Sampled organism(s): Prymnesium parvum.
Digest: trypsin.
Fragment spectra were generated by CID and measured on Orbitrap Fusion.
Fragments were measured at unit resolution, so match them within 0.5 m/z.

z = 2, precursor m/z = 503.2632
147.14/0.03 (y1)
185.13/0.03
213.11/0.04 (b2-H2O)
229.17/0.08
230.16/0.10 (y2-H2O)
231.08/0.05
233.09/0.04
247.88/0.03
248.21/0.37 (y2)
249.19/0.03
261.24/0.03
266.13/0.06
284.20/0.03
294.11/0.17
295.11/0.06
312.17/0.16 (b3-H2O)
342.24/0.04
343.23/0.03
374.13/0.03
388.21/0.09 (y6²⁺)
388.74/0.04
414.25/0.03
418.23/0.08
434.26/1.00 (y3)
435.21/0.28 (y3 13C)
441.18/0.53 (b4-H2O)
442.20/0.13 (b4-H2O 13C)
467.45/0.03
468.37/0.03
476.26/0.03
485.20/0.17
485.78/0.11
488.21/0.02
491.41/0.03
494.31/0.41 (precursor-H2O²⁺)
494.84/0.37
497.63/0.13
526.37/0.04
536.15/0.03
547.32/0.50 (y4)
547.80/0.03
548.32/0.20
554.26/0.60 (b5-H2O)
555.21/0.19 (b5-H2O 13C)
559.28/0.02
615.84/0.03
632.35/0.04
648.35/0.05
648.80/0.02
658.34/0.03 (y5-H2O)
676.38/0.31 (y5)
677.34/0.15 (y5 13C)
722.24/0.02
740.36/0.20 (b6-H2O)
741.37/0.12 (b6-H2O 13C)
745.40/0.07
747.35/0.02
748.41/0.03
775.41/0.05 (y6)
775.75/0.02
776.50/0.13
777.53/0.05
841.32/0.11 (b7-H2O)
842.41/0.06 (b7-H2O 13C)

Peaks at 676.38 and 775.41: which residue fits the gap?
The gap equals 99.03 and corresponds to valine (V), which has a residue mass of 99.07.

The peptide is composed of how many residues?
Its length is 8 residues.

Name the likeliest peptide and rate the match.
{"ETVELWTK": "99%"}

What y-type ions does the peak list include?
y1, y2, y3, y4, y5 and y6.

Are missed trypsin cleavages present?
No site was missed.

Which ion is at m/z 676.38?
The peak at m/z 676.38 is assigned to y5, which represents the last 5 residues (ELWTK), charge 1+.